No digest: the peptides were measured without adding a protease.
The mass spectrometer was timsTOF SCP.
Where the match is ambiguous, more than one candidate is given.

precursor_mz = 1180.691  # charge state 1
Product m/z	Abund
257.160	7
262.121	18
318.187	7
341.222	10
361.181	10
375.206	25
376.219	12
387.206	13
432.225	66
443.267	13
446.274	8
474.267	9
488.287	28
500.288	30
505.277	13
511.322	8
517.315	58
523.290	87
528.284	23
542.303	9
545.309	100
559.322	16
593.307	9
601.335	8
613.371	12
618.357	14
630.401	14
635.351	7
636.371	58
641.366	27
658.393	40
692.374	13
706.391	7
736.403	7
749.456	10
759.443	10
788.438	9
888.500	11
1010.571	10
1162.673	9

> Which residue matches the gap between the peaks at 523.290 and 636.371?
Measured gap 113.081 versus residue mass 113.084: a match to leucine or isoleucine (L/I).

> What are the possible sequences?
1. AVFNIIFTQK, 99%

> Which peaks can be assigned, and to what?
257.160: y2-H2O, 262.121: int FN, 341.222: int NII, 375.206: int FNI, 376.219: y3, 432.225: b4, 474.267: int VFNI, 488.287: int FNII, 505.277: y4-H2O, 517.315: a5, 523.290: y4, 528.284: b5-NH3, 545.309: b5, 618.357: y5-H2O, 630.401: a6, 636.371: y5, 641.366: b6-NH3, 658.393: b6, 749.456: y6, 788.438: b7-NH3, 888.500: b8-H2O, 1010.571: y8, 1162.673: precursor-H2O

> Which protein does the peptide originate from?
Kinesin-like protein KIF1A (KIF1A, Q12756), residues 219 to 228.

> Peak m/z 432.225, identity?
The peak at m/z 432.225 is the ion b4, which here means the first 4 residues (AVFN), charge 1+.

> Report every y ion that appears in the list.
y3, y4, y5, y6 and y8.